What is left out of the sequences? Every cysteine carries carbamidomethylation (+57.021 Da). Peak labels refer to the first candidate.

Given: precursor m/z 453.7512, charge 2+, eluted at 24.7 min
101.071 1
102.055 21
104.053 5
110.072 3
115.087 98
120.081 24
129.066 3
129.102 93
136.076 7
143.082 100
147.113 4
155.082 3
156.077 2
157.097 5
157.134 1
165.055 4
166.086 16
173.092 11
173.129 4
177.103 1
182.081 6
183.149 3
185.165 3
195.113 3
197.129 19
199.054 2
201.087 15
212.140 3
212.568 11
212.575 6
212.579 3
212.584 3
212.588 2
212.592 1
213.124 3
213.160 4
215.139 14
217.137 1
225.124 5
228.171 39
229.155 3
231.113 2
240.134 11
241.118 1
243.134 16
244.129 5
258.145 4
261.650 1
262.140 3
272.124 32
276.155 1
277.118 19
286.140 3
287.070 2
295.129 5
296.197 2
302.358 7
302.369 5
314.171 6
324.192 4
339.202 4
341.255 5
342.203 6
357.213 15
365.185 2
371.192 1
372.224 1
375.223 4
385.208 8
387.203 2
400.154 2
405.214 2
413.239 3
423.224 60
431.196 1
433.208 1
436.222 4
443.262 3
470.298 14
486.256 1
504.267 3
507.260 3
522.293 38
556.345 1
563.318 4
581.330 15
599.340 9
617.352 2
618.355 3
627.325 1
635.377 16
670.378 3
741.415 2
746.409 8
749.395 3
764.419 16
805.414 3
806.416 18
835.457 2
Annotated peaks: y(1) +F (166.086), y(2) +E (295.129), y(3) +K (423.224), y(4) +V (522.293), y(4)²⁺ (261.650), y(5) +I (635.377), y(6) +E (764.419), y(7) +A (835.457), b(2) +AA (143.082), b(3) +E (272.124), b(4) +I (385.208), b(7) +VKE (741.415), y(2)-H2O (277.118), y(3)-H2O (405.214), y(5)-NH3 (618.355), y(6)-H2O (746.409), a(2) (115.087), a(3) (244.129), a(4) (357.213), int(AE-CO) (173.092), int(IV-CO) (185.165), int(AE) (201.087), int(IV) (213.160), int(EI-CO) (215.139), int(EI-H2O) (225.124), int(VK) (228.171), int(KE-H2O) (240.134), int(EI) (243.134), int(KE) (258.145), int(AEI) (314.171), int(EIV-H2O) (324.192), int(IVK) (341.255), int(EIV) (342.203), int(AEIV) (413.239), int(EIVK) (470.298), immonium E (102.055), immonium F (120.081)
Assignment: AAEIVKEF
Confidence: 99%
Formula: C42H67N9O13
Theoretical neutral mass: 905.4858 Da
Intensity explained: 67%
Cleavages seen: 7 of 7
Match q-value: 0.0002
Protein: Lpg1974 family pore-forming outer membrane protein (O6C86_10850, A0AAP3HGA8)
Protein positions: 176-183
Termini: one end was not made by the enzyme

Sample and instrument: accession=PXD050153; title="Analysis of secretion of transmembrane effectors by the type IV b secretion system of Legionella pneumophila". The specimen is from Legionella pneumophila. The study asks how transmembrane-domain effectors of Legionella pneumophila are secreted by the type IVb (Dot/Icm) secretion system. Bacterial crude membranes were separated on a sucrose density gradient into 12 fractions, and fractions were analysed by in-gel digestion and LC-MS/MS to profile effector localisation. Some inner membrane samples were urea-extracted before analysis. Cleaved with trypsin. Acquired on Q Exactive with HCD.